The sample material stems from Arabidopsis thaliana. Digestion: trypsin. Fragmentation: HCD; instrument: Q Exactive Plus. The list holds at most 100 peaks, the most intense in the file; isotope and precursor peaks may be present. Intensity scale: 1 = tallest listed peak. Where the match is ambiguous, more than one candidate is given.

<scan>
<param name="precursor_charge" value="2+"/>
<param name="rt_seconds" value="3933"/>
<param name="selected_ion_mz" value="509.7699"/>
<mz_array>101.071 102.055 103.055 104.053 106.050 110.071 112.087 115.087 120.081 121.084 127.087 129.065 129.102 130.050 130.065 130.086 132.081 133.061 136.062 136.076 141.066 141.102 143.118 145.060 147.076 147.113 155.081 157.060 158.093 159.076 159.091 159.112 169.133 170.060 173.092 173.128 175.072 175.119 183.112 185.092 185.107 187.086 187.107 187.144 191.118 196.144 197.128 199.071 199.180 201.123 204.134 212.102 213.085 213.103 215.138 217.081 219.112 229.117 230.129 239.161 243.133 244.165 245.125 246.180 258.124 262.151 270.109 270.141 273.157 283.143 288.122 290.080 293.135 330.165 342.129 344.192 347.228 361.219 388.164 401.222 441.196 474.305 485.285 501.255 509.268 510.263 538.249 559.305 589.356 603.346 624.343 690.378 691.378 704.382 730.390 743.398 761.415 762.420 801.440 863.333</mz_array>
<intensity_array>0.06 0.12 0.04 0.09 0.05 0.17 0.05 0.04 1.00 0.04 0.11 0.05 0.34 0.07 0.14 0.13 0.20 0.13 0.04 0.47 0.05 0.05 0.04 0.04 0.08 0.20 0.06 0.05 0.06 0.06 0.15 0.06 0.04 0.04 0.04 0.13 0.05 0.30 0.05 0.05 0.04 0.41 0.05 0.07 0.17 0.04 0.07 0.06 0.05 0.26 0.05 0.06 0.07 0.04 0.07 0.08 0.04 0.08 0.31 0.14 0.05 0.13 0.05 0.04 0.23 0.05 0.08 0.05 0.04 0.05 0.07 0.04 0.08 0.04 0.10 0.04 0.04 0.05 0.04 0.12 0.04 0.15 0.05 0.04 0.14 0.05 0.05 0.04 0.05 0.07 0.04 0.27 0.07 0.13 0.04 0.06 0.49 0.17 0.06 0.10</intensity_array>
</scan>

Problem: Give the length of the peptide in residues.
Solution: 9 residues.

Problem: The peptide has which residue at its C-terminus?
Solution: Arginine (R).

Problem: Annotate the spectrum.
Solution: 102.06 E immonium, 112.09 R-NH3 immonium, 158.09 y1-NH3, 159.09 W immonium, 175.12 y1, 230.13 a2, 245.13 y2-NH3, 258.12 b2, 262.15 y2, 330.17 int(SEI), 344.19 y3-NH3, 361.22 y3, 474.31 y4, 501.26 parent-NH3 2+, 603.35 y5, 690.38 y6, 691.38 y6 13C, 743.40 y7-H2O, 761.42 y7, 762.42 y7 13C

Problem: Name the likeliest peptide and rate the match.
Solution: AWASEIVSR
Probability: 99%